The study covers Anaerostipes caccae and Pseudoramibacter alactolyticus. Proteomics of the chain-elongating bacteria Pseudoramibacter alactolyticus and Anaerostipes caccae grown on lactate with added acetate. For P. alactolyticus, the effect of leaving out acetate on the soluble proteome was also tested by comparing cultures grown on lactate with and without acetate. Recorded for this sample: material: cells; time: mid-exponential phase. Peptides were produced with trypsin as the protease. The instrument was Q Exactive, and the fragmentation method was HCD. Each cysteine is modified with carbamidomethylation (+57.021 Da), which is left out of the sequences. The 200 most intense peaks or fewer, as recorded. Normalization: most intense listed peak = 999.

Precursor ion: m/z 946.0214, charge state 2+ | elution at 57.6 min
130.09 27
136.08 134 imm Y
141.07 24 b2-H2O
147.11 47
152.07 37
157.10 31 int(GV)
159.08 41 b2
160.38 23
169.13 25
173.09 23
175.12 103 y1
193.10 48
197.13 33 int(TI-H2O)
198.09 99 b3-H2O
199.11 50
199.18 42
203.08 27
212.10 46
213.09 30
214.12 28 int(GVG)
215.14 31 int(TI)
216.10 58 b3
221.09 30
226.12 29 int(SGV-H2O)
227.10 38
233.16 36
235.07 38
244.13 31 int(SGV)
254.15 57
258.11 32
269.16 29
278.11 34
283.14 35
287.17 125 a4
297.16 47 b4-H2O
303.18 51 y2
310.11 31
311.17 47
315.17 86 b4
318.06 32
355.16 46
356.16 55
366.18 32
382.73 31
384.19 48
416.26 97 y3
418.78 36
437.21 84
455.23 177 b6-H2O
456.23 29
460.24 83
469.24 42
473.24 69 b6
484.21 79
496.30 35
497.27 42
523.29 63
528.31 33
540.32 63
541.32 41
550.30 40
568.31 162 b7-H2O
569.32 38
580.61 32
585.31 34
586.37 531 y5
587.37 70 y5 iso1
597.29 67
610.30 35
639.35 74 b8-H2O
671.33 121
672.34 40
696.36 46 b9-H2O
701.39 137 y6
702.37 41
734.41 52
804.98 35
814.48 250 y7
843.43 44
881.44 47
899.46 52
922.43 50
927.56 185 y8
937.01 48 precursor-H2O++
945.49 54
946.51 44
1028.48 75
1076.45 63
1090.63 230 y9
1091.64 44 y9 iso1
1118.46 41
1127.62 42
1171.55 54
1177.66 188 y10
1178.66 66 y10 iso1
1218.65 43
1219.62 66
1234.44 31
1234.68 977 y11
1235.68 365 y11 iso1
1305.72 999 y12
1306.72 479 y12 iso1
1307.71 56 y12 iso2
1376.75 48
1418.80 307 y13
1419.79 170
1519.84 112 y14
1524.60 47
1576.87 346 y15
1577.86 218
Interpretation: ASGVGTIAGSYILDGIIQR
Confidence in the match: 99%
Close rivals: n/a
PTMs: none
Chemical formula: C83H139N23O27
Monoisotopic mass: 1890.0211 Da
Precursor mass error: +3.8 ppm
Matched intensity: 67%
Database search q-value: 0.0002
Protein: Translation initiation factor IF-2 (infB, B0MD24)
Species: Anaerostipes caccae